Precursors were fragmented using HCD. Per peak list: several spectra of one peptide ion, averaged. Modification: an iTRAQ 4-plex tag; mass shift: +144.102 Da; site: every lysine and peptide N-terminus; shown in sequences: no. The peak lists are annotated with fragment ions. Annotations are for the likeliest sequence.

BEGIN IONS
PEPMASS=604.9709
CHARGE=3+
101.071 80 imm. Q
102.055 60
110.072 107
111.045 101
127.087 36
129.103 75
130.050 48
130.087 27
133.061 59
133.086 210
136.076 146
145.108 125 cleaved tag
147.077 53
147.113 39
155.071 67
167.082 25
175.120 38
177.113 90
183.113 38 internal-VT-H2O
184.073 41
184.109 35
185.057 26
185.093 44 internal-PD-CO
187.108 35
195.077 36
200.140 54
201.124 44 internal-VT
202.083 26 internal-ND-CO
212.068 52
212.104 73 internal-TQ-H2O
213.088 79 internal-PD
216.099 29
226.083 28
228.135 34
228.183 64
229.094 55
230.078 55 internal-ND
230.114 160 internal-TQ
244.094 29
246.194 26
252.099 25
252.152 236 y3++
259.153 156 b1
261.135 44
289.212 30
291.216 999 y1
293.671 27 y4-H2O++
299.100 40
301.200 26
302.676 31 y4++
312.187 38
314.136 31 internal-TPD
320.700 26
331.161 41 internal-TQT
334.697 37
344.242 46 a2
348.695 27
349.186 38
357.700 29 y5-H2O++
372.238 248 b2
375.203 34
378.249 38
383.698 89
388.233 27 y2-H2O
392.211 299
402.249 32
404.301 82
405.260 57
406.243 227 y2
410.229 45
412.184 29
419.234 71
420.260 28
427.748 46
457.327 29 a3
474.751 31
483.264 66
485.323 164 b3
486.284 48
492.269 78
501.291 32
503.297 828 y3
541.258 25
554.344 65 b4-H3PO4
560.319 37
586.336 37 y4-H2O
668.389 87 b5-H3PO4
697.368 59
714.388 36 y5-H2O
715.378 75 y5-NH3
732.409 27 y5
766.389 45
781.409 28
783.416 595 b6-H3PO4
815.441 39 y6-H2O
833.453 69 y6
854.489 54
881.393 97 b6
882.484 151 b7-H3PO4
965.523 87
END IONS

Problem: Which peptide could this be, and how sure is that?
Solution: NILS[Phospho]NDVTQTPDK 99%

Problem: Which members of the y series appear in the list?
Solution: y1, y2, y3, y4, y5 and y6.

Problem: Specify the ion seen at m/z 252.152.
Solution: Ion: y3++. m/z: 252.152. Corresponds to the last 3 residues (PDK), charge 2+.

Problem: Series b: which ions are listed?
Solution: b1, b2, b3 and b6.